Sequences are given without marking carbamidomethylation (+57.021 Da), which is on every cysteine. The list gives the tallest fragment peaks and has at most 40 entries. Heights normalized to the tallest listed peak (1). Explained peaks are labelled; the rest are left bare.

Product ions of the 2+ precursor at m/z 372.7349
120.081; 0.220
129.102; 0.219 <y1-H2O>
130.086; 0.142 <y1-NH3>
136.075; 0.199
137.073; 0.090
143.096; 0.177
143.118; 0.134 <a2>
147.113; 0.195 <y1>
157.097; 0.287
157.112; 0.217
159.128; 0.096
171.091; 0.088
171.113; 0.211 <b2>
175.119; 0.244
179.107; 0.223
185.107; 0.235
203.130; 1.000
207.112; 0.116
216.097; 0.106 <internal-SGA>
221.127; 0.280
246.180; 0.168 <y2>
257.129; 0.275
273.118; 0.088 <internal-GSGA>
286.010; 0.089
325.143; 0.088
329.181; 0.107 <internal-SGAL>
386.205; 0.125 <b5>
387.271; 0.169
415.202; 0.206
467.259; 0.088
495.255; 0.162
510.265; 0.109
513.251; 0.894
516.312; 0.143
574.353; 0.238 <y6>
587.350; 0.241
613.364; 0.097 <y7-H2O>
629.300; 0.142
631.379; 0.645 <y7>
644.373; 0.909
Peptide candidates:
1) LGSGALVK	0.98
Formula: C33H61N9O10
Monoisotopic mass: 743.4541 Da
Intensity explained: 26%
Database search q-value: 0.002
Residues the ladder does not order: S3-A5

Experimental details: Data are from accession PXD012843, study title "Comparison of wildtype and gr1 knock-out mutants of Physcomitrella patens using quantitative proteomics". The sample material stems from Physcomitrium patens. Experimental condition: material: protonema; treatment: high light; time: 1 h; mixed genotypes: wild type background (plastid roGFP2 sensor line) and gr1 knockout. Cleavage enzyme: trypsin. Instrument and fragmentation method: Q Exactive, HCD.